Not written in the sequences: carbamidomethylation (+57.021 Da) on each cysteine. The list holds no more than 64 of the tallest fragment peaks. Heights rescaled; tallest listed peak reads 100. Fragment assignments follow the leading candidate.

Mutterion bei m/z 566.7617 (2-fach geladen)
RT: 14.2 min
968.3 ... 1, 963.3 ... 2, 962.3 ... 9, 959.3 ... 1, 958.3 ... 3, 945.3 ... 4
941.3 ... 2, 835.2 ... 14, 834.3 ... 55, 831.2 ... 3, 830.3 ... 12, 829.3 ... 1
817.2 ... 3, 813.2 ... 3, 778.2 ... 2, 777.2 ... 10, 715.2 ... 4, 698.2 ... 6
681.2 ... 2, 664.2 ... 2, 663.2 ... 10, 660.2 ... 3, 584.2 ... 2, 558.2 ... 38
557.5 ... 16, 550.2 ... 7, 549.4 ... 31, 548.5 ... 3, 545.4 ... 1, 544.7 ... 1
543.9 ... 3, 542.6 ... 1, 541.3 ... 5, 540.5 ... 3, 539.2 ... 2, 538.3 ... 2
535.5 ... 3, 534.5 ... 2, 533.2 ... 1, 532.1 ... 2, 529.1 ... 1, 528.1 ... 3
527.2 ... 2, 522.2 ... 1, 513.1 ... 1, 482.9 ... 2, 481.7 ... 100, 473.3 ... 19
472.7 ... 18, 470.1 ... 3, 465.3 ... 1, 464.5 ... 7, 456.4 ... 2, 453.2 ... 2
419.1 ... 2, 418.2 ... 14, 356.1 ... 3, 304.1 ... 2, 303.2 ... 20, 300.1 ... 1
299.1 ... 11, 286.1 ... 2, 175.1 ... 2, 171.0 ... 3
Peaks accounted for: 171.0 b2; 175.1 y1; 299.1 b3; 303.2 y2; 356.1 b4; 418.2 y3; 419.1 y3 M+1; 470.1 b5; 472.7 y8-H2O++; 481.7 y8++; 532.1 y4-NH3; 538.3 y9++; 549.4 y4; 550.2 y4 M+1; 557.5 parent-H2O++; 584.2 b6; 663.2 y5; 664.2 y5 M+1; 698.2 b7-NH3; 715.2 b7; 777.2 y6; 778.2 y6 M+1; 813.2 b8-NH3; 817.2 y7-NH3; 830.3 b8; 831.2 b8 M+1; 834.3 y7; 835.2 y7 M+1; 945.3 y8-NH3; 958.3 b9; 959.3 b9 M+1; 962.3 y8; 963.3 y8 M+1
Proposed peptides: {"GIQGNNMDQR": 0.99}
Mods: none | Molecular formula: C43H73N17O17S | Calculated monoisotopic mass: 1131.5091 Da | Precursor mass error: -0.2 ppm | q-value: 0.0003 | Order taken from the database: none

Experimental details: Experimental condition: run type: standard; material: synthetic tryptic peptide pool. Run on Orbitrap Fusion ETD, fragmented with CID. Fragment m/z values are accurate only to about 0.5. Source: synthetic peptides.